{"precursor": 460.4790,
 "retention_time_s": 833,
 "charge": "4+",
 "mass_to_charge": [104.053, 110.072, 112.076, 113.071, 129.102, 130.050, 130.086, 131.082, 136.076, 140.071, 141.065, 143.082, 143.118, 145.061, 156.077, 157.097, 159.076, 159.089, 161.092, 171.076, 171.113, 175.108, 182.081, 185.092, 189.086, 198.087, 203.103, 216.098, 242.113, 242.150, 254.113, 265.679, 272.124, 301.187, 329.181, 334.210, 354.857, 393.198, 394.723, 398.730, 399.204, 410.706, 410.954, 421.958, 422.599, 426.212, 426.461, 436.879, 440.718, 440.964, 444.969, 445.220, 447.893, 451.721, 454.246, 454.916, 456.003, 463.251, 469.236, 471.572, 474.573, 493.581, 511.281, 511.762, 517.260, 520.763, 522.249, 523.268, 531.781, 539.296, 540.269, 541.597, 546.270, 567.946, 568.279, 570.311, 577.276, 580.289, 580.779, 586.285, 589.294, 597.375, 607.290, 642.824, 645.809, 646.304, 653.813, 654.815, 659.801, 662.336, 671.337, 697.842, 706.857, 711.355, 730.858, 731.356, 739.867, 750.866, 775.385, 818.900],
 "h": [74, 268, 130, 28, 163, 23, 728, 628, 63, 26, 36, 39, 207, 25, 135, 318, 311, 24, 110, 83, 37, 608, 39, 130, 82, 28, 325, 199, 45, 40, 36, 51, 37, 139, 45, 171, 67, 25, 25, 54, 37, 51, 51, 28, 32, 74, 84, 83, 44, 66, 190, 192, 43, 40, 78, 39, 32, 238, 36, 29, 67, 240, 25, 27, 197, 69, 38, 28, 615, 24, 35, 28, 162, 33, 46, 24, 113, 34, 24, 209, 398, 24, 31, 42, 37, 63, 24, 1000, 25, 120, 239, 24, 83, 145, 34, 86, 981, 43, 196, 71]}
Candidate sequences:
* TTSAGIMDHEEARRKH	very high
Modified residues: none
Elemental formula: C74H123N27O26S
Monoisotopic mass: 1837.8853 Da
Error: +0.9 ppm
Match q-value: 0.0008
Protein's organism: Homo sapiens
Specificity: one end was not made by the enzyme
Order not fixed by the main ion series: A12-K15
Ions assigned:
immonium M	104.053
immonium H	110.072
internal SA-CO	131.082
internal SA-H2O	141.065
internal GI-CO	143.118
y1	156.077
internal SA	159.076
internal TS-CO	161.092
internal TS-H2O	171.076
internal GI	171.113
a2	175.108
b2-H2O	185.092
internal TS	189.086
internal SAG-H2O	198.087
b2	203.103
internal SAG	216.098
internal AGI	242.150
b3-H2O	272.124
internal SAGI	329.181
y5²⁺	334.210
y8³⁺	354.857
y9³⁺	393.198
y6²⁺	398.730
y10³⁺	436.879
y7-H2O²⁺	454.246
y7²⁺	463.251
y11³⁺	474.573
y12³⁺	493.581
y13³⁺	517.260
y8-NH3²⁺	523.268
y8²⁺	531.781
y14³⁺	546.270
y9-H2O²⁺	580.289
y9-NH3²⁺	580.779
y9²⁺	589.294
y10-H2O²⁺	645.809
y10-NH3²⁺	646.304
y10²⁺	654.815
y11²⁺	711.355
y12-H2O²⁺	730.858
y12-NH3²⁺	731.356
y12²⁺	739.867
y13²⁺	775.385
y14²⁺	818.900

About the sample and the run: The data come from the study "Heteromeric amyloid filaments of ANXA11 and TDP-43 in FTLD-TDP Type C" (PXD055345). The sample comes from Homo sapiens. Experimental condition: material: prefrontal cortex, sarkosyl-insoluble filament extract; clinical group: FTLD-TDP type C; extract: sarkosyl-insoluble, chymotrypsin digest; fraction: 4. The proteins were cleaved with chymotrypsin. Acquisition details: instrument Q Exactive Plus, fragmentation HCD.